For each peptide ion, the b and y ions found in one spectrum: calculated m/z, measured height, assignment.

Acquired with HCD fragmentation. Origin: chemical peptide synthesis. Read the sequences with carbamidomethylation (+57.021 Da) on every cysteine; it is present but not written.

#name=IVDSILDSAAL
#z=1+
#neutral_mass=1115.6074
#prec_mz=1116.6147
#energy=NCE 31
- 213.160   41% = b2+
- 328.187   48% = b3+
- 415.219   100% = b4+
- 528.303   71% = b5+
- 641.387   16% = b6+
- 756.414   14% = b7+
- 843.446   12% = b8+

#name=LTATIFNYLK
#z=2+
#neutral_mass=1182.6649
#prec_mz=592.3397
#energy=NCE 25
- 147.113   5% = y1+
- 215.139   49% = b2+
- 260.197   3% = y2+
- 286.176   3% = b3+
- 387.224   10% = b4+
- 399.231   2% = y6++
- 423.260   3% = y3+
- 449.755   2% = y7++
- 485.274   5% = y8++
- 500.308   3% = b5+
- 535.798   4% = y9++
- 537.303   8% = y4+
- 684.372   46% = y5+
- 797.456   28% = y6+
- 898.503   42% = y7+
- 969.540   100% = y8+
- 1070.588   24% = y9+

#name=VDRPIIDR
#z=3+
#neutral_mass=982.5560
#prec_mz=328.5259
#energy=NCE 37
- 175.119   100% = y1+
- 290.146   12% = y2+
- 307.187   7% = y5++
- 371.204   9% = b3+
- 385.238   17% = y6++
- 403.230   19% = y3+
- 442.751   9% = y7++
- 516.314   17% = y4+
- 581.341   3% = b5+
- 613.367   37% = y5+

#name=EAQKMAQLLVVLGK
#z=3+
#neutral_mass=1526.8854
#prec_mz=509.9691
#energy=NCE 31
- 147.113   10% = y1+
- 201.087   4% = b2+
- 204.134   44% = y2+
- 258.181   2% = y5++
- 317.218   58% = y3+
- 394.192   2% = b7++
- 416.287   61% = y4+
- 450.734   2% = b8++
- 515.355   100% = y5+
- 600.381   11% = y11++
- 628.439   69% = y6+
- 659.318   7% = b6+
- 664.410   2% = y12++
- 741.523   34% = y7+
- 787.377   13% = b7+
- 869.582   3% = y8+
- 900.461   10% = b8+
- 940.619   4% = y9+
- 1071.659   2% = y10+

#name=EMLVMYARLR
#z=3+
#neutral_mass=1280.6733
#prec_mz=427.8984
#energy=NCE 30
- 175.119   9% = y1+
- 258.174   3% = y4++
- 261.090   3% = b2+
- 288.203   2% = y2+
- 339.706   15% = y5++
- 405.226   100% = y6++
- 454.760   99% = y7++
- 511.302   85% = y8++
- 515.341   3% = y4+
- 576.823   7% = y9++
- 678.405   5% = y5+
- 809.445   4% = y6+

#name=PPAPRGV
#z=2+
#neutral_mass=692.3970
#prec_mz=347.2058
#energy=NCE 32
- 118.086   7% = y1+
- 195.113   7% = b2+
- 214.634   2% = y4++
- 266.150   3% = b3+
- 298.679   21% = y6++
- 331.209   4% = y3+
- 428.262   77% = y4+
- 499.299   45% = y5+
- 596.352   100% = y6+

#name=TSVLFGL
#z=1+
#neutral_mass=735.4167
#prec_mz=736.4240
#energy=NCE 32
- 132.102   3% = y1+
- 189.087   17% = b2+
- 189.123   8% = y2+
- 288.155   100% = b3+
- 336.192   25% = y3+
- 401.239   38% = b4+
- 449.276   6% = y4+
- 548.308   5% = b5+
- 605.329   3% = b6+

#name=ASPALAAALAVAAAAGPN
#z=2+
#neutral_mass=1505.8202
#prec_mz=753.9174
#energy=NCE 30
- 159.076   3% = b2+
- 230.114   3% = y2+
- 256.129   9% = b3+
- 287.135   2% = y3+
- 327.166   26% = b4+
- 358.172   100% = y4+
- 429.209   50% = y5+
- 440.250   29% = b5+
- 500.246   35% = y6+
- 511.287   32% = b6+
- 571.283   34% = y7+
- 582.325   39% = b7+
- 653.362   45% = b8+
- 670.352   16% = y8+
- 741.389   14% = y9+
- 766.446   37% = b9+
- 837.483   35% = b10+
- 854.473   5% = y10+
- 925.510   2% = y11+
- 936.551   16% = b11+
- 996.547   1% = y12+
- 1007.588   10% = b12+
- 1078.625   5% = b13+
- 1149.663   2% = b14+